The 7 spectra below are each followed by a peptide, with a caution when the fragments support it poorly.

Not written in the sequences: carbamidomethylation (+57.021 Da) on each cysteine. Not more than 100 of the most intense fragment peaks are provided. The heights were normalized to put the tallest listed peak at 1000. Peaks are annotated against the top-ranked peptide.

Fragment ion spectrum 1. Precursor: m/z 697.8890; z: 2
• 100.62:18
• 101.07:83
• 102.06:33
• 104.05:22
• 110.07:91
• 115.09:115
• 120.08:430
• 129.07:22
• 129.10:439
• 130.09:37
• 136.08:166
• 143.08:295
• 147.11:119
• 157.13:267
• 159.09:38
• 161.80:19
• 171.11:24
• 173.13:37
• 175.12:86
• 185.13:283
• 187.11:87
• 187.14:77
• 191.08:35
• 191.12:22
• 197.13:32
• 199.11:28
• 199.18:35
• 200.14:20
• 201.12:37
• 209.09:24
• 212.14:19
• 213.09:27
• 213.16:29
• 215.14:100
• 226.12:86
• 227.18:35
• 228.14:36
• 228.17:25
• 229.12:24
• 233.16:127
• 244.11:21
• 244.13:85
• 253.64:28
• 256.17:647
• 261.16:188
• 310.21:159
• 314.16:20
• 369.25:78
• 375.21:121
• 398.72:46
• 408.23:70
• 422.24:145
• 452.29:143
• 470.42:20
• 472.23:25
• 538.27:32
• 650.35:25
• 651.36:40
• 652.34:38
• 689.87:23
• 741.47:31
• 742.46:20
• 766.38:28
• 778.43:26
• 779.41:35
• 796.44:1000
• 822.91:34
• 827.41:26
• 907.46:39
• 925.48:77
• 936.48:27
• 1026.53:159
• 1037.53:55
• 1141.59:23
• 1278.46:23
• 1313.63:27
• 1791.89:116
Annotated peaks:
102.06	imm. E
104.05	imm. M
115.09	a1
129.10	y1-H2O
130.09	y1-NH3
143.08	b1
147.11	y1
187.14	int(LT-CO)
197.13	int(LT-H2O)
199.18	int(LL-CO)
200.14	int(LN-CO)
215.14	int(LT)
227.18	int(LL)
228.14	int(LN)
228.17	a2
256.17	b2
369.25	b3
375.21	y3
398.72	y7++
422.24	int(PPLN)
452.29	b4-H2O
779.41	y7-NH3
796.44	y7
925.48	y8
1026.53	y9
Peptide: (carb)-VLLTEPPLNPMK
Estimated probability: 90%
Monoisotopic mass: 1393.7639 Da

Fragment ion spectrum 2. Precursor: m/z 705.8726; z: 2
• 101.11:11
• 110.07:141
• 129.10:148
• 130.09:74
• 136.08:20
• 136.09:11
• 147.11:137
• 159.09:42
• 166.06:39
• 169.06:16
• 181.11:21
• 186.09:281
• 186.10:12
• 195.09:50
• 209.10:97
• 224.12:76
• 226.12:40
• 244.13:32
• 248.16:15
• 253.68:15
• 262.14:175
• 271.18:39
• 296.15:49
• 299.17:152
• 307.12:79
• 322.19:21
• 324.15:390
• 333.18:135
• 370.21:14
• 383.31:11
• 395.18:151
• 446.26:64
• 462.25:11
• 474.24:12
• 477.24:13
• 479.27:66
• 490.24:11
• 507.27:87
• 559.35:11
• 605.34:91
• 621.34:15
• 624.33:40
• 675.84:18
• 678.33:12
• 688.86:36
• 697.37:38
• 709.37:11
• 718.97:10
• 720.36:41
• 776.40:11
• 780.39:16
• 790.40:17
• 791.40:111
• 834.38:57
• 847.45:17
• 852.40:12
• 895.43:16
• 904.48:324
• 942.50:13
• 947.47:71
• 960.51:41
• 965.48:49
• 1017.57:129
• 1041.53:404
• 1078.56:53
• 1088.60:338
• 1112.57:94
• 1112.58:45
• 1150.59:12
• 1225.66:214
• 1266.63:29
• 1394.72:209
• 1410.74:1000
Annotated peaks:
101.11	imm. K
110.07	imm. H
129.10	y1-H2O
130.09	y1-NH3
147.11	y1
169.06	b2-NH3
181.11	int(AH-CO)
186.09	b2
195.09	int(HG)
209.10	int(AH)
244.13	y2-H2O
262.14	y2
271.18	a3
299.17	b3
322.19	int(IAH)
333.18	y3
370.21	b4
446.26	y4
474.24	b10-H2O++
479.27	a5
490.24	b5-NH3
507.27	b5
678.33	b7
834.38	b9-H2O
847.45	y8
852.40	b9
904.48	y9
947.47	b10-H2O
965.48	b10
1041.53	y10
1078.56	b11
1112.57	y11
1225.66	y12
1410.74	prec
Peptide: ANIAHGNSSILADK
Estimated probability: 99%
Monoisotopic mass: 1409.7263 Da

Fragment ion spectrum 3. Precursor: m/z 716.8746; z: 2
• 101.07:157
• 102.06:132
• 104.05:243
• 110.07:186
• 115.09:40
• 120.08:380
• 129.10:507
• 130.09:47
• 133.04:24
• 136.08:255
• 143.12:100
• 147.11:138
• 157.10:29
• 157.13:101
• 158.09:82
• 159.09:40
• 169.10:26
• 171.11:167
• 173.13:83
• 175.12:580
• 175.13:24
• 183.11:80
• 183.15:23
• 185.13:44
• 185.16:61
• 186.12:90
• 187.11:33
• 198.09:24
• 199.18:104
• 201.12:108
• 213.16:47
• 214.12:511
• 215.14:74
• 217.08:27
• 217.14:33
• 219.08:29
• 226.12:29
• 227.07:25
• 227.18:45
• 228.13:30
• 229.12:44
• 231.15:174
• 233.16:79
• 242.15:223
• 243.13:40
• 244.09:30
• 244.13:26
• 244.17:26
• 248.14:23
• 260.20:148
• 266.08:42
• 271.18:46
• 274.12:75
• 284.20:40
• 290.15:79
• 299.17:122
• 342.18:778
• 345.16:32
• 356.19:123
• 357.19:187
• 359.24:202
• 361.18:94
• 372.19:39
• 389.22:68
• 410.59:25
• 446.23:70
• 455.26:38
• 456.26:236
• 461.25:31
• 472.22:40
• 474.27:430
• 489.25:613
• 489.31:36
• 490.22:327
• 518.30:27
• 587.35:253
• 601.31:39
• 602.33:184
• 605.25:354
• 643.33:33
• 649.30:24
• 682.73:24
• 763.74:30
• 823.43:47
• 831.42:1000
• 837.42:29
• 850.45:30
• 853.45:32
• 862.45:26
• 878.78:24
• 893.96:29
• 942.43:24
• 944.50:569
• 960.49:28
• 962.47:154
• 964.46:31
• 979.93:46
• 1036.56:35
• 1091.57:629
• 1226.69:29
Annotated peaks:
101.07	imm. Q
102.06	imm. E
120.08	imm. F
158.09	y1-NH3
175.12	y1
186.12	a2
199.18	int(LI-CO)
201.12	int(LD-CO)
214.12	b2
227.18	int(LI)
229.12	int(LD)
242.15	int(LQ)
290.15	y2
342.18	b3
361.18	y3
389.22	int(LQF)
461.25	a4
472.22	b4-NH3
489.25	b4
490.22	y4
601.31	y10-H2O++
602.33	b5
605.25	y5
831.42	y7
944.50	y8
1091.57	y9
Peptide: (carb)-GLQFLILDEADR
Estimated probability: 90%
Monoisotopic mass: 1431.7358 Da

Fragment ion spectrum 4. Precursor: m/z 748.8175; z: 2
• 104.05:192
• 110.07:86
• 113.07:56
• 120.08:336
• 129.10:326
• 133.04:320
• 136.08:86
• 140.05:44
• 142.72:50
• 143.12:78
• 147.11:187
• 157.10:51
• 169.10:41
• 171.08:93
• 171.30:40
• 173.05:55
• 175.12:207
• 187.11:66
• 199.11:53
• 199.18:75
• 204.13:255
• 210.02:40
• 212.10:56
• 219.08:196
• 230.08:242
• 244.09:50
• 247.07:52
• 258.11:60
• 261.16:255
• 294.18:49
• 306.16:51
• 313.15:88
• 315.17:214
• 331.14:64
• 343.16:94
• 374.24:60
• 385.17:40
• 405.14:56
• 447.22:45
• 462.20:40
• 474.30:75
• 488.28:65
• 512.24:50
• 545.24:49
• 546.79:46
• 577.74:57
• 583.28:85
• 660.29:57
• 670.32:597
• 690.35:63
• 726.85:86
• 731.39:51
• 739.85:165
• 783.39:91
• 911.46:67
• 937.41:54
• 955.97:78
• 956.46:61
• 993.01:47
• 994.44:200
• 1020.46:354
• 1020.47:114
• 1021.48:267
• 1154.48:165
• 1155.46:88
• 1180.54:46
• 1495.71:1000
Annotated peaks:
104.05	imm. M
129.10	y1-H2O
133.04	imm. C(cam)
147.11	y1
173.05	b1
187.11	y2-NH3
204.13	y2
230.08	b2
261.16	y3
315.17	a3
331.14	int(GIC)
343.16	b3
374.24	y4
488.28	y5
577.74	y11++
690.35	y7
937.41	y9
994.44	y10
1154.48	y11
Peptide: (carb)-EGICGSCAMNIGGK
Estimated probability: 90%
Monoisotopic mass: 1495.6218 Da

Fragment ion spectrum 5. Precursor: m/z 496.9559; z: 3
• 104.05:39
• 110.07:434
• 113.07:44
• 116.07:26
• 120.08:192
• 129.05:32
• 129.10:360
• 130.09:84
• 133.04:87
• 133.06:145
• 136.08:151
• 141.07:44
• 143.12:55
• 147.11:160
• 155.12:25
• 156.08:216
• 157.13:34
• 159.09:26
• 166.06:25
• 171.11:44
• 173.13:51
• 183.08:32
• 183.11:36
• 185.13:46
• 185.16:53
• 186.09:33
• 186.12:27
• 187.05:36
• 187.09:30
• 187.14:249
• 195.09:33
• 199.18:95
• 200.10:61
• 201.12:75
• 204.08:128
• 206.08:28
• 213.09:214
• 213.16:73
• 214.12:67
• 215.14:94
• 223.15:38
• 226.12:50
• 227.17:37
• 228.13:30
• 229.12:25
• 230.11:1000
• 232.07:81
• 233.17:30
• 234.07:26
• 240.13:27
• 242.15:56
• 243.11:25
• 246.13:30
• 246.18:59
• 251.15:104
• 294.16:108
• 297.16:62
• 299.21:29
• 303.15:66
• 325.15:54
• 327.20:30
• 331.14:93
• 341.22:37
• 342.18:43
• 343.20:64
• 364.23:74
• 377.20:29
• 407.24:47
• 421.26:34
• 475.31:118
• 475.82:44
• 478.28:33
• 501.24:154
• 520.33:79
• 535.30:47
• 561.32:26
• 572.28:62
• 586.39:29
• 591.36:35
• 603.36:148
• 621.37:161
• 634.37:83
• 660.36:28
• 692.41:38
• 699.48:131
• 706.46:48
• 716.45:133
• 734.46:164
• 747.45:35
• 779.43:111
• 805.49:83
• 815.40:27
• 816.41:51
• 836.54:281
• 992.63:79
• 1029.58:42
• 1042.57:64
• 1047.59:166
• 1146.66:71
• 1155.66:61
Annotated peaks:
110.07	imm. H
133.06	y1
199.18	a2
213.09	y2-NH3
214.12	int(GGV)
227.17	b2
230.11	y2
243.11	int(QGG)
294.16	int(HGV)
327.20	int(GGVL)
342.18	int(QGGV)
343.20	y3
364.23	b3
407.24	int(LHGV)
421.26	b4
520.33	b5
603.36	b6-H2O
621.37	b6
706.46	a7
716.45	b7-H2O
734.46	b7
805.49	b8
1029.58	b11-H2O
1047.59	b11
1146.66	b12
Peptide: LLHGVTIAQGGVLPN
Estimated probability: 99%
Monoisotopic mass: 1487.8460 Da

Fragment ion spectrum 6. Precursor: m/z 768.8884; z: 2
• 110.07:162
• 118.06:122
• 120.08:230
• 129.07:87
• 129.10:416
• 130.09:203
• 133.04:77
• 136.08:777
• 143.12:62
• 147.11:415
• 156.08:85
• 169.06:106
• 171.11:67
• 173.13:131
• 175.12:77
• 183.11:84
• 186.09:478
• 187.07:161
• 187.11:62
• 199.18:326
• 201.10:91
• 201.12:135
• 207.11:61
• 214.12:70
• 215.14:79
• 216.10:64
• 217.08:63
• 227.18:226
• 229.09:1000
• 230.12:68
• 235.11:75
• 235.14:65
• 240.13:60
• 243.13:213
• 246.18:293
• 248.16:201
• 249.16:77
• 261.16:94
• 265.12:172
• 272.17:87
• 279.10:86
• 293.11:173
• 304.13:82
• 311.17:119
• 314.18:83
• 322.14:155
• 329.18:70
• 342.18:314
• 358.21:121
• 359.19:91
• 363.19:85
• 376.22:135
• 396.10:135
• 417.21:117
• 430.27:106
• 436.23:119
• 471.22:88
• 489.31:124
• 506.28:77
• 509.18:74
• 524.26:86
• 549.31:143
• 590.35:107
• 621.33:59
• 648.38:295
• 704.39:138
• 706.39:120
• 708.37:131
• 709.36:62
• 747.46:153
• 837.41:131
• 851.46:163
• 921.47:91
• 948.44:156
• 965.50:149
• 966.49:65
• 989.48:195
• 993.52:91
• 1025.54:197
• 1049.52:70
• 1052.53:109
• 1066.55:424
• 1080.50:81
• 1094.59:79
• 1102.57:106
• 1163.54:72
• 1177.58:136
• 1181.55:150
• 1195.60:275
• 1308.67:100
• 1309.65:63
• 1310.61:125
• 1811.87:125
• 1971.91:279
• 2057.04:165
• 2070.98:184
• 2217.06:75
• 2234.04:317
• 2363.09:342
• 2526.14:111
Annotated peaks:
120.08	imm. F
129.10	y1-H2O
130.09	y1-NH3
147.11	y1
201.10	a2
229.09	b2
248.16	y2
311.17	int(NTL-H2O)
314.18	a3
329.18	int(NTL)
342.18	b3
358.21	y3-H2O
359.19	y3-NH3
376.22	y3
471.22	b4
489.31	y4
590.35	y5
704.39	y6
851.46	y7
965.50	y8
1049.52	y9-NH3
1066.55	y9
1177.58	y10-H2O
1195.60	y10
1308.67	y11
Peptide: (carb)-GQLETNFNTLQTK
Estimated probability: 90%
Monoisotopic mass: 1535.7580 Da

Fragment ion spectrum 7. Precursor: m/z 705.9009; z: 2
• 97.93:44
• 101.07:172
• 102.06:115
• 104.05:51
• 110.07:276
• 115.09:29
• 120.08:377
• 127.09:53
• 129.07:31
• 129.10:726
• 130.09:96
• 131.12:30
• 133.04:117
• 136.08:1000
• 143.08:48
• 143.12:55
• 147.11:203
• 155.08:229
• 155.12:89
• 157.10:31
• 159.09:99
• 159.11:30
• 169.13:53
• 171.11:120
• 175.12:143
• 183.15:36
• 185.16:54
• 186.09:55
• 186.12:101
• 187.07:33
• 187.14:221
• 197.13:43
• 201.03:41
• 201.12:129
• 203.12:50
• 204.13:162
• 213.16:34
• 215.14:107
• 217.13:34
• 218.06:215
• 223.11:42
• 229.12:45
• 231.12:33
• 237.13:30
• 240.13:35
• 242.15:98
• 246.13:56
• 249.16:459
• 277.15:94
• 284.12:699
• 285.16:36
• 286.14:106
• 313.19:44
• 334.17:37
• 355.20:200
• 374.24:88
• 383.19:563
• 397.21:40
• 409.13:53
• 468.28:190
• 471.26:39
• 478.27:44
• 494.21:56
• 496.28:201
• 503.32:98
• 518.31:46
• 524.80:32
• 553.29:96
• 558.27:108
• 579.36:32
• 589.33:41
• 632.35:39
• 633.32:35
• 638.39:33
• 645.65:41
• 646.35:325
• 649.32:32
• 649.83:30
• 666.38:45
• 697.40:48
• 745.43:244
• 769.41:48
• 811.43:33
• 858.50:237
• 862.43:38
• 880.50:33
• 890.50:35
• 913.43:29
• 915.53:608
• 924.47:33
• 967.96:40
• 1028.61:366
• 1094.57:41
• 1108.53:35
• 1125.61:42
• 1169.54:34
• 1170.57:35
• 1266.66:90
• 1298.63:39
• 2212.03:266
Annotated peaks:
102.06	imm. E
175.12	y1
286.14	b2
355.20	a3
383.19	b3
468.28	a4
478.27	b4-H2O
496.28	b4
915.53	y9
1028.61	y10
Peptide: (carb)-EIPILVATDVAAR
Estimated probability: 25%

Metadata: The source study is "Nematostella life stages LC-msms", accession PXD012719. This sample is of Nematostella vectensis origin. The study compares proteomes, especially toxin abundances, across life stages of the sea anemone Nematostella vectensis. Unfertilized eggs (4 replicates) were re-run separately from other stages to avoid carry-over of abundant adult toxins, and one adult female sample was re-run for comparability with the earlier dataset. Proteolysis was carried out with trypsin. MS instrument: Q Exactive. Peaks come from MaxQuant's processed lists, in which most multiply charged fragments are given as 1+.